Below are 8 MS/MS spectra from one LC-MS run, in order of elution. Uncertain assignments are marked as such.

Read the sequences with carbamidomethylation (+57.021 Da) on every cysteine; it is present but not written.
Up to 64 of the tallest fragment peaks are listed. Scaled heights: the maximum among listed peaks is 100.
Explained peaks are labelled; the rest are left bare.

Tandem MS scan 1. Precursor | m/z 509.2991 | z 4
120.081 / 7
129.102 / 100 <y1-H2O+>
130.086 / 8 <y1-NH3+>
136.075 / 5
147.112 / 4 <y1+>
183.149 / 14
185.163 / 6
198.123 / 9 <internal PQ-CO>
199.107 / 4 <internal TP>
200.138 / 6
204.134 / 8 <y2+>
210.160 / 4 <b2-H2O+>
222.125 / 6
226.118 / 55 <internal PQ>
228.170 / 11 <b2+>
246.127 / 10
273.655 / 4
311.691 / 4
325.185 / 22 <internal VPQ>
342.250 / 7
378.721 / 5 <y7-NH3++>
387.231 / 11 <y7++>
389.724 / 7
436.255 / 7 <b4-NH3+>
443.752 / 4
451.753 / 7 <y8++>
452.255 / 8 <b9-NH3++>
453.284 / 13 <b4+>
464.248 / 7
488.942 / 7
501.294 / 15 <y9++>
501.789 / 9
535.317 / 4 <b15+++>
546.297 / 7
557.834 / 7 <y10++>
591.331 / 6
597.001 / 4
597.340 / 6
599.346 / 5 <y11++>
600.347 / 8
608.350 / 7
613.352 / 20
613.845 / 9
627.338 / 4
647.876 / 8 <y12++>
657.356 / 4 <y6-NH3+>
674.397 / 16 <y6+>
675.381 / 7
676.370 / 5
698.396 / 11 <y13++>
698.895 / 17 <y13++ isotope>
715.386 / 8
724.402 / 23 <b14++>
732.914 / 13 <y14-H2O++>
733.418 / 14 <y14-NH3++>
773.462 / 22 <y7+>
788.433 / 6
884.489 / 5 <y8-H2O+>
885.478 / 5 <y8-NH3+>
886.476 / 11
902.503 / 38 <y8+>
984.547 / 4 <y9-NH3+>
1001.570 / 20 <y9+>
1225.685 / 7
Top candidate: KVPQVSTPT(-18.01)LVEVSRNLGK 0.85
Share of listed intensity explained: 70%; Bonds covered: 14 of 18

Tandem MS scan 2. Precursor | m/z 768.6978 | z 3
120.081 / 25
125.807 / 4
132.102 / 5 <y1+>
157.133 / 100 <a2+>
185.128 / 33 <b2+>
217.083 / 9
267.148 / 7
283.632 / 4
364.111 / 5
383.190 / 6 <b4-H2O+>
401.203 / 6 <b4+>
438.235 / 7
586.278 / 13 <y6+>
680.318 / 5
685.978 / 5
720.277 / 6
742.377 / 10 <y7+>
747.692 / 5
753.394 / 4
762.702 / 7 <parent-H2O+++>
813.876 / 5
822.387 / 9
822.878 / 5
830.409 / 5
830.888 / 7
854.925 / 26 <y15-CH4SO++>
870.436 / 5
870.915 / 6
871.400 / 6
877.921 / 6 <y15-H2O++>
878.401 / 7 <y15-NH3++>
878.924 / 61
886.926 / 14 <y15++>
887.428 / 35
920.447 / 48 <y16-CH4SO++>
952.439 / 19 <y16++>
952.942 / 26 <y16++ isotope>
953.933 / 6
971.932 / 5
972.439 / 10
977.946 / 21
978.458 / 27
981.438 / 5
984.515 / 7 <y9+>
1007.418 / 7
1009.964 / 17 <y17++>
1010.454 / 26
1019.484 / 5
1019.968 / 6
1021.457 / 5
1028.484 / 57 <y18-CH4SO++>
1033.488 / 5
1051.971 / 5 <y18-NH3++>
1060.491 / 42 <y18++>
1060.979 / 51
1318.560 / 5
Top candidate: ALTDMPQMRM(+15.99)ELERPGGNEI 0.50; or ALTDM(+15.99)PQMRMELERPGGNEI 0.30
The site of the modification is ambiguous.

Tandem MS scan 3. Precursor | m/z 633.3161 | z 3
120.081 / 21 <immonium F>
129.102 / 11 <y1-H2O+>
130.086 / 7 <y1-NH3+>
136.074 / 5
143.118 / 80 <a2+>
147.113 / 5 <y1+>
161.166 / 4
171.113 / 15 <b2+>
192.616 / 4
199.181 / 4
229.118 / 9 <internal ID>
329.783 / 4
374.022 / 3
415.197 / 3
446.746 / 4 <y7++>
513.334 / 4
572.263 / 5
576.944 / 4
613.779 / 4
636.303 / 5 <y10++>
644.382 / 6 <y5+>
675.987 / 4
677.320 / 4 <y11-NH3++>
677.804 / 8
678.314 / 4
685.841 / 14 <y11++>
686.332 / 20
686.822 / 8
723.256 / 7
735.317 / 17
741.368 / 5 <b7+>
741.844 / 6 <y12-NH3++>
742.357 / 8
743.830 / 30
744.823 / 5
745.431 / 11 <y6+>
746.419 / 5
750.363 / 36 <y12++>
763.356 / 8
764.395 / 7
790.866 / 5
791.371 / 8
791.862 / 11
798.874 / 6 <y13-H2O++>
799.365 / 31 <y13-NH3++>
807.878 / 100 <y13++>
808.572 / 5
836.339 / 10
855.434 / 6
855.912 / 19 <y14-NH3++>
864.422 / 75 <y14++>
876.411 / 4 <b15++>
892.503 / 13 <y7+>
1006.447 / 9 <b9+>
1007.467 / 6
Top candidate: GLIDEVNQDFTNRINK, carrying a sodium ion in place of a proton (+21.982 Da) at an undetermined site 0.90

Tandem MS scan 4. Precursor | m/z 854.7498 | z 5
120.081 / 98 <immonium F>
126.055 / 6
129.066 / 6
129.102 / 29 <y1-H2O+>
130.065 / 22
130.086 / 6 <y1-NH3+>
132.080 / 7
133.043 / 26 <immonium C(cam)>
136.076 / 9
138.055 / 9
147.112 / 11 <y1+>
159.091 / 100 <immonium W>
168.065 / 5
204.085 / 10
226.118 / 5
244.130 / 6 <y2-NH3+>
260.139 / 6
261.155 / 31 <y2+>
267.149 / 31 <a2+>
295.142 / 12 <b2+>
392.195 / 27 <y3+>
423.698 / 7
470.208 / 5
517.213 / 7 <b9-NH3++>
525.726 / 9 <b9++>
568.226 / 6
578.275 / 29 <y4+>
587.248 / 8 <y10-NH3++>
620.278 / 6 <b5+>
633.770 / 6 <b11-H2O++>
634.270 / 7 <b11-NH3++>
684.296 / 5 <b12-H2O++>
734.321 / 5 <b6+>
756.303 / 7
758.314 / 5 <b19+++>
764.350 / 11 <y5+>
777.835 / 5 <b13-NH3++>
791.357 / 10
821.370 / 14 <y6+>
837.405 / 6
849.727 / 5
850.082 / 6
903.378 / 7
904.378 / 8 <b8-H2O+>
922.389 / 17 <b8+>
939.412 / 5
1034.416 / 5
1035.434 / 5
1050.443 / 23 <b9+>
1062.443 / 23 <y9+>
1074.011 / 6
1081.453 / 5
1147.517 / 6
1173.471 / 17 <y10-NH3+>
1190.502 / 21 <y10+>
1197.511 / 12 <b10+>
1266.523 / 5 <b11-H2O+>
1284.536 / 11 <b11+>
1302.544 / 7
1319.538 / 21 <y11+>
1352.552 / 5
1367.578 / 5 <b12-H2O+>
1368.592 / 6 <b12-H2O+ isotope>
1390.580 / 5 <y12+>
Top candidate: FFTSHNGMQFSTWDNDNDKFEGNCAEQD(-18.01)GSGWWMNK 0.45; or FFTSHNGMQFSTWDNDNDKFEGNCAEQDGS(-18.01)GWWMNK 0.40
The site of the modification is ambiguous.

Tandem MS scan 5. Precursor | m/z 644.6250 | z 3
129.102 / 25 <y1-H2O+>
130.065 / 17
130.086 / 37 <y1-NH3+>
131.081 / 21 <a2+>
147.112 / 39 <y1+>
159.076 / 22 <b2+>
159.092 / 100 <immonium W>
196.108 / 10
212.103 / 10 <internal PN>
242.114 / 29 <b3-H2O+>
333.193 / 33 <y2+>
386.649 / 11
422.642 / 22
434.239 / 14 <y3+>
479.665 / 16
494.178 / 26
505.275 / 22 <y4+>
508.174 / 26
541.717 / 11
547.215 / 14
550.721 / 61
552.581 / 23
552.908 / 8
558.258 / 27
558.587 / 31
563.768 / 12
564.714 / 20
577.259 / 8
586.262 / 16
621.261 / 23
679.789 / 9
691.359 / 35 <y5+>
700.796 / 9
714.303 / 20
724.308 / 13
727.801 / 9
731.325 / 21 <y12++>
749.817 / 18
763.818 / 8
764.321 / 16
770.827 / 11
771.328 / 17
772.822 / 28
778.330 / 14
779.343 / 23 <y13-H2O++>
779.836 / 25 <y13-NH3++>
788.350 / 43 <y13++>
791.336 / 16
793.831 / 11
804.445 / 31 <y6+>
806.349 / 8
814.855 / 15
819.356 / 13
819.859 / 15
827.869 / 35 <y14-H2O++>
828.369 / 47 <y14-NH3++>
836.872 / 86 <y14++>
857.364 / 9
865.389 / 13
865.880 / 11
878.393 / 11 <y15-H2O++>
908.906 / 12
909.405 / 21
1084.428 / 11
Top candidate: ASTPNGYDNGIIWATWK + a calcium ion in place of two protons (+37.947 Da) (site open) 0.90

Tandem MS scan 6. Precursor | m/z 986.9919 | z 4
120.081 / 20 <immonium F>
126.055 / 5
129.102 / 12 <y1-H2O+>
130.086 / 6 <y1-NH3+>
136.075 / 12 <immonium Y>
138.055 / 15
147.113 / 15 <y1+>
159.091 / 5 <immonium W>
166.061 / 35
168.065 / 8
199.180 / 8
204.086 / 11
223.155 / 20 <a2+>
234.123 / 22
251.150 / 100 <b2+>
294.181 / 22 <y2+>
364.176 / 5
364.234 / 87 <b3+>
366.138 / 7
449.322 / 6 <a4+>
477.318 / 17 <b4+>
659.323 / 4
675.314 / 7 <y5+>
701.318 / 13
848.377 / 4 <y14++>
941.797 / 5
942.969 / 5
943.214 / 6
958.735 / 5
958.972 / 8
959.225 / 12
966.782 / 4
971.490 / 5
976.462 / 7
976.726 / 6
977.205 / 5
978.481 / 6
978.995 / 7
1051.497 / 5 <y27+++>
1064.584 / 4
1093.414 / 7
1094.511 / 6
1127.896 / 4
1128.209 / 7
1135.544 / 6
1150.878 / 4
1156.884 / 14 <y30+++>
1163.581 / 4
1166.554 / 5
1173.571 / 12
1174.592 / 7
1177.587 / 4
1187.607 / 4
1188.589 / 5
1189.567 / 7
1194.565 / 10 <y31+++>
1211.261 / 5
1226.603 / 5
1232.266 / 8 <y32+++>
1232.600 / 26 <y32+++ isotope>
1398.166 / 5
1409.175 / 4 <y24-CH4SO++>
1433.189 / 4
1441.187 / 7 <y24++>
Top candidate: IHLISTQSAIPYALRVELEDW(+31.99)NGRTSTADYAM(+15.99)FK 0.30

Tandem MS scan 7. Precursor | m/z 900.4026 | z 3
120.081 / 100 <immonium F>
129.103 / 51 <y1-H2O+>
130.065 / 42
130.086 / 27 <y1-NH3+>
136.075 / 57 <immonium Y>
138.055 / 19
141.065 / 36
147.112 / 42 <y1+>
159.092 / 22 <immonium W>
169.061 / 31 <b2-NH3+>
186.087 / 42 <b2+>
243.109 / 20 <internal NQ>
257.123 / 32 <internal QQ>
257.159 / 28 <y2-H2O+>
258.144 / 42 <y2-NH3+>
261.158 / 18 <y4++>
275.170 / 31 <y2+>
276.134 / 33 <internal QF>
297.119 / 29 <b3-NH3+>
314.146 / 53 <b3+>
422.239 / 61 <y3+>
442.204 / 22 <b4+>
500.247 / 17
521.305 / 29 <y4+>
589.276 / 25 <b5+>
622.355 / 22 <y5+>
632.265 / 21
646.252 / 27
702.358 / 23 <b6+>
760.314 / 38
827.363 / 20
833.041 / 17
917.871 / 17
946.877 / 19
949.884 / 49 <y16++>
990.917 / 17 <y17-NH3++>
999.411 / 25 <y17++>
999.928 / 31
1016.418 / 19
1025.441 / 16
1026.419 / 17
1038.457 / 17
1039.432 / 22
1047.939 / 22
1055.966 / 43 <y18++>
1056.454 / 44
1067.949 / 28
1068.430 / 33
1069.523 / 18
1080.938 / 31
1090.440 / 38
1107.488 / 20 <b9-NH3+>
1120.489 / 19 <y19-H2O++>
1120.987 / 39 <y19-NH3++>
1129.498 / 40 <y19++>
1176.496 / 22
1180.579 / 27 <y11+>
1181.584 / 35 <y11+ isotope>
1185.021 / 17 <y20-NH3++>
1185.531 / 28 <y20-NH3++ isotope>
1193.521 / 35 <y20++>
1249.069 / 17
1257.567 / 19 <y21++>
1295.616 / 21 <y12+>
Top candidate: ANQQFLVYCEIDGSGNGWTVFQK and a calcium ion in place of two protons (+37.947 Da), position not fixed by the fragments 0.90

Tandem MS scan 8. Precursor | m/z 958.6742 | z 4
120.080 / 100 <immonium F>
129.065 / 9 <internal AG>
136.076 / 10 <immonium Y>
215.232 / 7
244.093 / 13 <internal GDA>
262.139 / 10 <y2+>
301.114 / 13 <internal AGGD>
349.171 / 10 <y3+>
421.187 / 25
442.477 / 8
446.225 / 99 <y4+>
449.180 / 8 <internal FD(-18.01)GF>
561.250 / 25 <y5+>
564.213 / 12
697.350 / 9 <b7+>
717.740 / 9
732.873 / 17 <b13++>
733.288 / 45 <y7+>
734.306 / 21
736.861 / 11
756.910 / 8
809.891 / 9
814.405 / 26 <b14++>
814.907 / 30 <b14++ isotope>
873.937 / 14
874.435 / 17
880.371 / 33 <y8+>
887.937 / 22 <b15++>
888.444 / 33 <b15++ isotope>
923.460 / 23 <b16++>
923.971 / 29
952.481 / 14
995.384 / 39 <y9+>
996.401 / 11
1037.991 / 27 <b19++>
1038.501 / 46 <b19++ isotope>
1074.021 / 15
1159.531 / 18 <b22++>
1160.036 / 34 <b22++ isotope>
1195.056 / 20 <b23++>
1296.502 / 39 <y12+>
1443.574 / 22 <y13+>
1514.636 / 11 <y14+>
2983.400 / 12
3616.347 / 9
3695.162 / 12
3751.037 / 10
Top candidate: VGPEADKYRLTYAYFAGGDAGDAFD(-18.01)GFDFGDDPSDK 0.35

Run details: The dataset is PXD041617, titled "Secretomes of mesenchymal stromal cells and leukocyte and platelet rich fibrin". Sample species: Homo sapiens. Experimental condition: material: L-PRF conditioned medium; extract: conditioned medium, 3 kDa ultrafiltration. Protease used: trypsin. Acquisition: HCD on LTQ Orbitrap Elite.